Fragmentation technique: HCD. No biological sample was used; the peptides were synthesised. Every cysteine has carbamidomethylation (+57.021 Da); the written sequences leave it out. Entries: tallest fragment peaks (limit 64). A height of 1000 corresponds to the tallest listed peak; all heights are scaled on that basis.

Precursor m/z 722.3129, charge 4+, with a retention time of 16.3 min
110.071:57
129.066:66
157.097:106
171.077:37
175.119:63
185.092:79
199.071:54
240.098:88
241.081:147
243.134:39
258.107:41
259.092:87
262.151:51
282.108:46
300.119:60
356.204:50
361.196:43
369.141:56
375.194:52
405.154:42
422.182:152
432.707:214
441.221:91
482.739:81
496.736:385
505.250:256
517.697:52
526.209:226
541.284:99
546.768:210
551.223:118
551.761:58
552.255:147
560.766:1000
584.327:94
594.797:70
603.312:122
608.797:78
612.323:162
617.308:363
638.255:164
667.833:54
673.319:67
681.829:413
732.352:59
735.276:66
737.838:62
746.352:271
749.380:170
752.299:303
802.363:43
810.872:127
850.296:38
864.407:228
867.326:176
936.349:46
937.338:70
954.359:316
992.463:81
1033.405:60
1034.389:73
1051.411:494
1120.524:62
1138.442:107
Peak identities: 175.119 y1 +R, 262.151 y2 +S, 422.182 y3 +C, 551.223 y4 +E, 638.255 y5 +S, 752.299 y6 +N, 867.326 y7 +D, 954.359 y8 +S, 1051.411 y9 +P, 526.209 y9(2+), 1138.442 y10 +S, 356.204 b3 +RAQ, 541.284 b5 +GQ, 612.323 b6 +A, 749.380 b7 +H, 375.194 b7(2+), 864.407 b8 +D, 432.707 b8(2+), 992.463 b9 +Q, 496.736 b9(2+), 1120.524 b10 +Q, 560.766 b10(2+), 617.308 b11(2+) +L, 681.829 b12(2+) +E, 746.352 b13(2+) +E, 810.872 b14(2+) +E, 405.154 y3-NH3, 735.276 y6-NH3, 850.296 y7-NH3, 936.349 y8-H2O, 937.338 y8-NH3, 1033.405 y9-H2O, 1034.389 y9-NH3, 517.697 y9-NH3(2+), 732.352 b7-NH3, 551.761 b10-H2O(2+), 552.255 b10-NH3(2+), 608.797 b11-NH3(2+), 673.319 b12-NH3(2+), 737.838 b13-NH3(2+), 802.363 b14-NH3(2+), 584.327 a6, 157.097 internal SP-CO, 185.092 internal SP, 240.098 internal EQ-H2O, 241.081 internal EE-H2O, 243.134 internal LE, 258.107 internal EQ, 259.092 internal EE, 282.108 internal PSD-H2O, 300.119 internal PSD, 110.071 immonium H
Sequence: RAQGQAHDQQLEEEQSPSDNSECSR (confident, 99%)
Chemical formula: C111H176N40O49S | Matched intensity: 87% | Bonds covered: 21 of 24 | Order taken from the database: R1-Q3, G4-Q5